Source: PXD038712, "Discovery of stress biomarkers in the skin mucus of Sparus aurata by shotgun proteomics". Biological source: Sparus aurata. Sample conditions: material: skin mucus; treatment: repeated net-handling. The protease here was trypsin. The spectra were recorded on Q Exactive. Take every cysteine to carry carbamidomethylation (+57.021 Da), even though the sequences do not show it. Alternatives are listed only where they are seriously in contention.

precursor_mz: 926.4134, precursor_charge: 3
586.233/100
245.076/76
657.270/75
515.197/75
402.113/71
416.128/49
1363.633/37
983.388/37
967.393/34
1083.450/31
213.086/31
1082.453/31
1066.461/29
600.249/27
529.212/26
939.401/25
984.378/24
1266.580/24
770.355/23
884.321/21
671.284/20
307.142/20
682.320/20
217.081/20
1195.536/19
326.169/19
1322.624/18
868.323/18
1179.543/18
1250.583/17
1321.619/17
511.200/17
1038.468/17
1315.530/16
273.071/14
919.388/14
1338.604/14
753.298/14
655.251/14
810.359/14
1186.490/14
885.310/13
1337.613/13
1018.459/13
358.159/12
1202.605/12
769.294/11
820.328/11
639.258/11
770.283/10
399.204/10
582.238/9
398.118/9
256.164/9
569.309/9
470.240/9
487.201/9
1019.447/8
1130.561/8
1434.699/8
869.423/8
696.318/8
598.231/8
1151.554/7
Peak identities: 399.204 -> b4 | 470.240 -> b5 | 569.309 -> b6 | 682.320 -> y12²⁺ | 696.318 -> y6 | 810.359 -> y7 | 939.401 -> y8 | 1038.468 -> y9 | 1151.554 -> y10 | 1186.490 -> b11 | 1266.580 -> y11 | 1315.530 -> b12 | 1363.633 -> y12
Candidate sequences:
* APMVAVEEEDDEVPDLVENFDEASK - 90%
Mods: none | Chemical formula: C118H181N27O48S | Monoisotopic mass: 2776.2273 Da | Error: -3.2 ppm | Cleavages seen: 12 of 24 | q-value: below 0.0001 | From protein: Transcription factor BTF3 (LOC115582476, A0A671YBD6) | Position in protein: 134-158 | Taxon: Sparus aurata | Neutral mass: 2776.218 Da | Order not shown by the fragments: A1-V4, E7-D11, F20-K25